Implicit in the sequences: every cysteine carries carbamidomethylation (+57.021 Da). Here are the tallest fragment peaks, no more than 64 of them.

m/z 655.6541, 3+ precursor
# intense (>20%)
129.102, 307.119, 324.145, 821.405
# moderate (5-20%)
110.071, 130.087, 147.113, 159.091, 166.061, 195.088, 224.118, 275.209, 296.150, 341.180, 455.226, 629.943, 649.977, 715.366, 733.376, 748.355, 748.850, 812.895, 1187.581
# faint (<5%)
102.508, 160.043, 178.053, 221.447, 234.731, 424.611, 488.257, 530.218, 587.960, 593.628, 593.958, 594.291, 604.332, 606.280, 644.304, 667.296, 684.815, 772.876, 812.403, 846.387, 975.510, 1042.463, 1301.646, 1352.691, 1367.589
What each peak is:
  147.113 y1
  275.209 y2
  604.332 y5
  733.376 y6
  975.510 y8
  488.257 y8++
  1187.581 y10
  594.291 y10++
  1301.646 y11
  715.366 y12++
  772.876 y13++
  821.405 y14++
  593.628 y15+++
  324.145 b2
  129.102 y1-H2O
  130.087 y1-NH3
  812.403 y14-H2O++
  812.895 y14-NH3++
  296.150 a2
  649.977 precursor-NH3+++
  341.180 int PDK
  455.226 int PDKN
  110.071 immonium H
  159.091 immonium W
  593.958 y15+++ iso1
Candidate sequences:
1) WHPDKNPDNKEEAEKK: secure, 99%
Modifications: none | Chemical formula: C85H129N25O29 | Precursor mass error: +0.8 ppm | Protein match: DnaJ homolog subfamily B member 8 (DNAJB8, Q8NHS0) | Residues: 30-45 | Neutral mass: 1963.940 Da | Residues the ladder does not order: P7-D8, N9-K10, E12-E14

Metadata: The analysed material came from Homo sapiens. The sample was digested using trypsin. Fragmentation was done with HCD.